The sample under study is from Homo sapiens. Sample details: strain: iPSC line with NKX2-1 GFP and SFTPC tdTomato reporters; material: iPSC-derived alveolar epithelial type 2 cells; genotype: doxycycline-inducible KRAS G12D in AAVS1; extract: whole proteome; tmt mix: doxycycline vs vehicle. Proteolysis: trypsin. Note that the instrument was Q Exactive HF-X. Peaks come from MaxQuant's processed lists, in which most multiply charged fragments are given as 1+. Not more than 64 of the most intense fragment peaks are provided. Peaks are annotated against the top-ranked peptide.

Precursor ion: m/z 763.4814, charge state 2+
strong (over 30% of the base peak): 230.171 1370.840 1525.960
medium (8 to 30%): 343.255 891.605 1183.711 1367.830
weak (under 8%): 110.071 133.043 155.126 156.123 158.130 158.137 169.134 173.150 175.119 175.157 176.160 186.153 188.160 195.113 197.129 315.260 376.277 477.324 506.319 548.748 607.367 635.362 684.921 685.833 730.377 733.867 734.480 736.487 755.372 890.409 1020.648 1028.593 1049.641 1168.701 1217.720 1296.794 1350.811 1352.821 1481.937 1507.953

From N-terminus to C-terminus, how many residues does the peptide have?
Residue count: 7.

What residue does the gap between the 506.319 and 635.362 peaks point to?
A gap of 129.043 fits glutamate (E), residue mass 129.043.

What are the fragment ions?
1525.960: precursor, 230.171: intact tag, 1183.711: y(6), 891.605: y(4), 343.255: b(1), 315.260: a(1), 1020.648: y(5), 376.277: y(1), 635.362: b(3), 506.319: b(2), 477.324: y(2), 1049.641: b(5), 607.367: a(3)

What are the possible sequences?
[TMT6plex]-LYEGK[TMT6plex]TK[TMT6plex]
Certainty: very high, 98%
Not ruled out: n/a

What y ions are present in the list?
y1, y2, y4, y5 and y6.

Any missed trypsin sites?
1, located after K5.

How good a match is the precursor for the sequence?
Calc. m/z 763.4815, error -0.1 ppm.

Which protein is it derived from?
Bifunctional phosphoribosylaminoimidazole carboxylase/phosphoribosylaminoimidazole succinocarboxamide synthetase (PAICS, P22234), residues 13 to 19.